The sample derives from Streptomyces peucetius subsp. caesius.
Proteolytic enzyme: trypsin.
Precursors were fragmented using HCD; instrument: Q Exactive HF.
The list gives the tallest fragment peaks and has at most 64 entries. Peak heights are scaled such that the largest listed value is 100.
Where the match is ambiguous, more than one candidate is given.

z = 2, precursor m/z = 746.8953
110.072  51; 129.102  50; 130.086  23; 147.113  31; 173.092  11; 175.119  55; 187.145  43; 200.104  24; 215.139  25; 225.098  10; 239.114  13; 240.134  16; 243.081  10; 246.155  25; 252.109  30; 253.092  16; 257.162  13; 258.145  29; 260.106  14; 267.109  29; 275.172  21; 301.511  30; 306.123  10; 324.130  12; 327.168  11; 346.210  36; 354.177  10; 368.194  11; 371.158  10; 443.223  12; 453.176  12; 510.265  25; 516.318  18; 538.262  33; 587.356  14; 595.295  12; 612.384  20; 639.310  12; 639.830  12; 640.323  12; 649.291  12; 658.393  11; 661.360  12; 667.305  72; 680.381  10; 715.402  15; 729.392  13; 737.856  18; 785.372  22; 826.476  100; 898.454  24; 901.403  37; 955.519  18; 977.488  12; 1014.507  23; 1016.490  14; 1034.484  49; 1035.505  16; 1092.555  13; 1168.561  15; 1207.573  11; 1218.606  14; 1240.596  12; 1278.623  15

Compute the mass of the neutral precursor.
1491.776 Da, from (m/z − 1.00728) × 2.

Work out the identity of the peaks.
147.11 (y1 +K) | 275.17 (y2 +Q) | 346.21 (y3 +A) | 516.32 (y5 +GI) | 587.36 (y6 +A) | 658.39 (y7 +A) | 826.48 (y9 +PA) | 955.52 (y10 +E) | 1278.62 (y13 +ADH) | 639.83 (y13++) | 215.14 (b2 +TL) | 538.26 (b5 +ADH) | 667.31 (b6 +E) | 977.49 (b10) | 1034.48 (b11 +G) | 1218.61 (b13 +IA) | 129.10 (y1-H2O) | 130.09 (y1-NH3) | 257.16 (y2-H2O) | 258.15 (y2-NH3) | 595.30 (y12-H2O++) | 649.29 (b6-H2O) | 1016.49 (b11-H2O) | 187.15 (a2) | 510.27 (a5) | 639.31 (a6) | 200.10 (internal AQ) | 225.10 (internal DH-CO) | 239.11 (internal HE-CO) | 240.13 (internal PAA) | 253.09 (internal DH) | 267.11 (internal HE) | 324.13 (internal ADH) | 368.19 (internal PAAAG) | 453.18 (internal ADHE) | 110.07 (immonium H)

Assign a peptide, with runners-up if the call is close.
TLADHEPAAAGIAQK 0.99

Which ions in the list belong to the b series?
b2, b5, b6, b10, b11 and b13.

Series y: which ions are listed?
y1, y2, y3, y5, y6, y7, y9, y10 and y13.